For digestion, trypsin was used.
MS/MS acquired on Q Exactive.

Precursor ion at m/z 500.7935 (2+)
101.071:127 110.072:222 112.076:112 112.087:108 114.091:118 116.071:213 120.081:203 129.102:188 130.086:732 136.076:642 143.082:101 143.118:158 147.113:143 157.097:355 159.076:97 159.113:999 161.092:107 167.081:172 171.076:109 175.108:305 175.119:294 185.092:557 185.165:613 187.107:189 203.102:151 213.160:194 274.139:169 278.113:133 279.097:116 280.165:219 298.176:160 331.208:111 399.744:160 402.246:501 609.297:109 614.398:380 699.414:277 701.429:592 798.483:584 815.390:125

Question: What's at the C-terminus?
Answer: Arginine [R].

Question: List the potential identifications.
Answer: TTPSIVAVGR 0.99

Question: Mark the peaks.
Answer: imm. R-NH3 112.087; a(2) 175.108; y(1) 175.119; b(2)-H2O 185.092; b(2) 203.102; int(PSI-H2O) 280.165; int(PSI) 298.176; y(3) 331.208; y(8) 2+ 399.744; y(4) 402.246; y(6) 614.398; y(7) 701.429; y(8) 798.483

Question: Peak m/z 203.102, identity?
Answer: The m/z 203.102 peak is b(2), meaning the first 2 residues (TT), charge 1+.